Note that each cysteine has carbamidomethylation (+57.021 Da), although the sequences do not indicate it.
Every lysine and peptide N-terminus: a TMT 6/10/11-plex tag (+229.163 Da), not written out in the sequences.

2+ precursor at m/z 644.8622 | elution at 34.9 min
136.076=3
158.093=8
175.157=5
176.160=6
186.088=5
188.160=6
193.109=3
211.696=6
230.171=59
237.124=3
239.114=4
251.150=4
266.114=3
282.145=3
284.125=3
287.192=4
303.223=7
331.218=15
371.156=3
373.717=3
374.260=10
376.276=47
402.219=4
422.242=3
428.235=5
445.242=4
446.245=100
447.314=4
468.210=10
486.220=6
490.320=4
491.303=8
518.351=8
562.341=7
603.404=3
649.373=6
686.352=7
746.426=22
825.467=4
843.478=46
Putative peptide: TDPPSADK (confident)
Modified residues: only the fixed ones | Chemical formula: C50[13C]8H95N11[15N]2O19 | Calculated mass: 1287.7076 Da | Error: +1.7 ppm | Neutral mass: 1287.710 Da | Order taken from the database: none
Assignments: 230.171 whole tag | 282.145 internal-PPS | 303.223 a1 | 331.218 b1 | 371.156 internal-PSAD | 373.717 y5^2 | 376.276 y1 | 422.242 y6^2 | 428.235 b2-18 | 446.245 b2 | 468.210 internal-PPSAD | 491.303 y2 | 562.341 y3 | 649.373 y4 | 746.426 y5 | 825.467 y6-18 | 843.478 y6

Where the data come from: The sample under study is from Mus musculus. Peptides were generated by digestion with trypsin. Source instrument: Q Exactive HF.